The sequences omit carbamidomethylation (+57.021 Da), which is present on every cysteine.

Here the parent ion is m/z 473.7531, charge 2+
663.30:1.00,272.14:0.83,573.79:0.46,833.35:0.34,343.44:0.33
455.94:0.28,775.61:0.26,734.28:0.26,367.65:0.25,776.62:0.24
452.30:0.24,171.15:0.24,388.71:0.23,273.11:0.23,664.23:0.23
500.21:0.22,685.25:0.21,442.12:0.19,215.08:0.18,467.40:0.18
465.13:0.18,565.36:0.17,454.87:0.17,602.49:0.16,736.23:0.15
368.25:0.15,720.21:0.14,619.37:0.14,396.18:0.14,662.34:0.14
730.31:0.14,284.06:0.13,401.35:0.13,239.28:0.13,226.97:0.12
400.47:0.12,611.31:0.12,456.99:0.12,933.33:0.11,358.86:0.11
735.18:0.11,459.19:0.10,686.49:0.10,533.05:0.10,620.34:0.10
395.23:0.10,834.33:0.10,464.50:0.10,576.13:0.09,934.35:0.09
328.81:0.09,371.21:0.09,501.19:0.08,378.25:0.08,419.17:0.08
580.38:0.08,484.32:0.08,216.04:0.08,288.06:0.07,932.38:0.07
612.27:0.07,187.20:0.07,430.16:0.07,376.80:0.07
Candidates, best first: {"LGIYEAM[Oxidation]K[Label:13C(6)]": "high, 98%"}
Modifications: oxidation on M7 and a heavy SILAC label on K8 | Chemical formula: C36[13C]6H69N9O13S | Precursor mass error: -2.1 ppm | Share of listed intensity explained: 26% | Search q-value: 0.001 | Source protein: Desmoplakin (Dsp, E9Q557) | Position in protein: 2284-2291 | Taxon: Mus musculus
Fragment assignments:
y5 663.30
y7 833.35
b2 171.15
y6(2+) 388.71
y5 iso1 664.23
y4 500.21
a6 619.37
b3 284.06
y7 iso1 834.33
y3 371.21
y4 iso1 501.19
b4-17 430.16

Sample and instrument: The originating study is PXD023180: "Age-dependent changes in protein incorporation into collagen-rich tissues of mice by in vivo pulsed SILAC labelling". Species of origin: Mus musculus. Sample conditions: treatment: pulsed SILAC heavy lysine diet. The peptides result from digestion with trypsin. Tandem mass spectra were obtained by CID. Expect fragment mass errors of up to 0.5 m/z.